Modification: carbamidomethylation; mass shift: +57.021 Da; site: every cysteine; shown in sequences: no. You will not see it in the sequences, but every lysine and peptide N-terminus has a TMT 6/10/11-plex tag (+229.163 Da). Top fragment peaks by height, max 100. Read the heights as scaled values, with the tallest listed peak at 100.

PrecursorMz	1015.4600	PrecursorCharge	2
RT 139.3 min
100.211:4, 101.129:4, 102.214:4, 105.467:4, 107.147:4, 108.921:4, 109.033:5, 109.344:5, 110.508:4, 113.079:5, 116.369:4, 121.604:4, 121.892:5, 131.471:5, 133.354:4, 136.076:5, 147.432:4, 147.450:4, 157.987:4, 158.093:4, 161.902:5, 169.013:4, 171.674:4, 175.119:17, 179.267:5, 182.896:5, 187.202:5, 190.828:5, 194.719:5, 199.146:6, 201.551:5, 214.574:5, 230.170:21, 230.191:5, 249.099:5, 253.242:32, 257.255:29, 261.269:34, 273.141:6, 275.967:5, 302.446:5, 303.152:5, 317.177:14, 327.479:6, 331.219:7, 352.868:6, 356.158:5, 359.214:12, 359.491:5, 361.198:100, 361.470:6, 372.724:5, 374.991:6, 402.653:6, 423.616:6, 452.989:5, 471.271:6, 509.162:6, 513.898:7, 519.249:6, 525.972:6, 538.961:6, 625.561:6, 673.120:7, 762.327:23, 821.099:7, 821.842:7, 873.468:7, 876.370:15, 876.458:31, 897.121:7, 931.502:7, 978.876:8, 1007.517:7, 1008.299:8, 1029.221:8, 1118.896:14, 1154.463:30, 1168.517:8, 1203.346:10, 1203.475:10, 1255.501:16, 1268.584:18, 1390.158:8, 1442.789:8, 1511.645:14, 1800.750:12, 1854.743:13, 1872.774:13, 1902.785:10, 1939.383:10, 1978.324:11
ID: ECQDNYDTVISDWR (almost certain)
PTMs: only the fixed ones; Formula: C83[13C]4H129N22[15N]O31S; Precursor mass error: +0.2 ppm; Bonds covered: 8 of 13; Protein match: Fibrillin 1 (MGAL_10B036187, A0A8B6GUZ8); Position in protein: 763-776; Protein's organism: Mytilus galloprovincialis; Measured neutral mass: 2028.905 Da; Stretches of unproven order: Q3-D4, Y6-D7, V9-D12
Matched peaks:
  175.12 y1
  361.20 y2
  876.46 y7
  1268.58 y10
  359.21 b1
  519.25 b2
  762.33 b4
  876.37 b5
  1154.46 b7
  1255.50 b8
  158.09 y1-NH3
  331.22 a1
  136.08 immonium Y
  230.17 whole tag

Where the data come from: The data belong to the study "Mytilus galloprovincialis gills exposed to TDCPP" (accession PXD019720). Material from Mytilus galloprovincialis was analysed. Experimental condition: run type: fraction series; material: gills; mixed conditions: control, solvent control (acetone) and TDCPP 10 µg/L at 7 and 28 days; extract: high pH reversed-phase peptide fraction; fraction: fraction 1. Protein cleavage by trypsin. The instrument used was LTQ Orbitrap Elite.